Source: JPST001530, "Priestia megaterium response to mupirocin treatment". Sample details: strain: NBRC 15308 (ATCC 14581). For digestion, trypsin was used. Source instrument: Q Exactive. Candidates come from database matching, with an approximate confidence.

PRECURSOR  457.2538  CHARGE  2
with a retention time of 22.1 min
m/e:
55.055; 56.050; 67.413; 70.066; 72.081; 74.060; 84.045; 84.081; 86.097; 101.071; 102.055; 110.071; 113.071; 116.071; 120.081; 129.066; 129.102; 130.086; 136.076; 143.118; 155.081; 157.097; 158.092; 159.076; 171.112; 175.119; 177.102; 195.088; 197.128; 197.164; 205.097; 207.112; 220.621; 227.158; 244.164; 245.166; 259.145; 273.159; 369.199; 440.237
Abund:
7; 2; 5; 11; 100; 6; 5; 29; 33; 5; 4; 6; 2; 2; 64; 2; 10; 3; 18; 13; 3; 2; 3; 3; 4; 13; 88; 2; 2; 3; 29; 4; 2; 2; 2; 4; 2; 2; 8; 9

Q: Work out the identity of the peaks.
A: 175.119 (y1 +R); 369.199 (y3 +GH); 440.237 (y4 +A); 220.621 (y4 2+); 205.097 (b2 +GF); 158.092 (y1-NH3); 177.102 (a2); 101.071 (AG-CO internal); 129.066 (AG internal); 129.102 (VG-CO internal); 143.118 (GL-CO internal); 157.097 (VG internal); 171.112 (GL internal); 195.088 (GH internal); 72.081 (immonium V); 86.097 (immonium L/I); 110.071 (immonium H); 120.081 (immonium F)

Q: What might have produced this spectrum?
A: GFVGLAGHR
Conf.: 95%

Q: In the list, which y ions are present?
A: y1, y3 and y4.

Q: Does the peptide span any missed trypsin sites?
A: No site was missed.